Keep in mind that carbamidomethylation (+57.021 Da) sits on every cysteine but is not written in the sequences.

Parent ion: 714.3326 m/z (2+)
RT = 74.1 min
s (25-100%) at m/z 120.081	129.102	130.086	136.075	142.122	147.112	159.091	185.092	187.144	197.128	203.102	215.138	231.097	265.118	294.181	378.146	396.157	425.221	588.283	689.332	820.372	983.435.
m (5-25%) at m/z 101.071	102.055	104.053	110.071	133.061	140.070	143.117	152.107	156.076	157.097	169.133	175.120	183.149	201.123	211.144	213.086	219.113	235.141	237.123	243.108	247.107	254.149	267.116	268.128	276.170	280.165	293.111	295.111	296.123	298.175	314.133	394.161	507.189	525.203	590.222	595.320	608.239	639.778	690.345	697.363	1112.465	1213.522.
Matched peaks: [(102.055, "immonium E"), (104.053, "immonium M"), (120.081, "immonium F"), (129.102, "y1-H2O"), (130.086, "y1-NH3"), (136.075, "immonium Y"), (147.112, "y1"), (185.092, "internal TT-H2O"), (187.144, "a2"), (197.128, "b2-H2O"), (203.102, "internal TT"), (213.086, "internal TE-H2O"), (215.138, "b2"), (231.097, "internal TE"), (237.123, "internal TY-CO"), (247.107, "internal TY-H2O"), (265.118, "internal TY"), (267.116, "internal YM-CO"), (276.170, "y2-H2O"), (293.111, "internal EY"), (294.181, "y2"), (295.111, "internal YM"), (298.175, "b3-H2O"), (378.146, "internal YMT-H2O"), (394.161, "internal TEY"), (396.157, "internal YMT"), (425.221, "y3"), (525.203, "internal TEYM"), (588.283, "y4"), (689.332, "y5"), (820.372, "y6"), (983.435, "y7"), (1213.522, "y9")]
Peptide candidates:
  ITTEYMTYMFK (prob. 0.99)
Modified residues: none
Chemical formula: C66H98N12O19S2
Calculated mass: 1426.6513 Da
Precursor mass error: -0.4 ppm
Explained intensity: 71%
Backbone bonds with an ion: 8 of 10
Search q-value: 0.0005
Measured neutral mass: 1426.651 Da
Cleavage: one end was not made by the enzyme
Residues whose order the peaks leave open: I1-T2, T3-E4

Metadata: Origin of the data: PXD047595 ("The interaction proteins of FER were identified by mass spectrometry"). Source organism: Arabidopsis thaliana. Sample conditions: genotype: FER-GFP transgenic; treatment: FER-GFP pull-down. The proteins had been digested by trypsin. Setup: Q Exactive Plus, HCD.